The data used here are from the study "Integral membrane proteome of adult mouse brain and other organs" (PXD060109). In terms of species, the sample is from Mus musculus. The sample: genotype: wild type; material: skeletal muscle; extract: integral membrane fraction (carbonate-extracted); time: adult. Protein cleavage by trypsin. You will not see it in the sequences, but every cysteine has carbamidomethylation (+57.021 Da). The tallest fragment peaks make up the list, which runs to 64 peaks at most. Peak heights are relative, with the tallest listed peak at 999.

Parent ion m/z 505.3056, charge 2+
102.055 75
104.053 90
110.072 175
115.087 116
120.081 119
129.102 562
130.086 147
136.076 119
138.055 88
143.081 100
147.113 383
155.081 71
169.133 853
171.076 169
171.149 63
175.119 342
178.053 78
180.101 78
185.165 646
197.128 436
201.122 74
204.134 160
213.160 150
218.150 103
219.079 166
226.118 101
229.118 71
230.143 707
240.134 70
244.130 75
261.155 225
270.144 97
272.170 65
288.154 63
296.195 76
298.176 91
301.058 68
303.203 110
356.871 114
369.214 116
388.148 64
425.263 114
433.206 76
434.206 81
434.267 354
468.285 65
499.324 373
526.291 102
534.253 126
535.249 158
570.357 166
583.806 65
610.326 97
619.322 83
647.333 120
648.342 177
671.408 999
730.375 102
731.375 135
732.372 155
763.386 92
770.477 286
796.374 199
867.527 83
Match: AAPVTAPVVGK - 99%
Modified residues: none | Precursor mass error: -0.1 ppm | Cleavages seen: 8 of 10 | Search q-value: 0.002 | Source protein: Titin (Ttn, A2ASS6) | Position in protein: 12835-12845 | Species: Mus musculus | Termini: one end was not made by the enzyme | Residues whose order the peaks leave open: P7-V8
Fragment assignments: a_2 115.087, y_1-H2O 129.102, y_1-NH3 130.086, b_2 143.081, y_1 147.113, y_2 204.134, b_3 240.134, internal TAP 270.144, internal PVV 296.195, internal PVT 298.176, y_3 303.203, internal APVT 369.214, y_9-H2O^2+ 425.263, y_9^2+ 434.267, y_5 499.324, y_6 570.357, y_7 671.408, y_8 770.477, y_9 867.527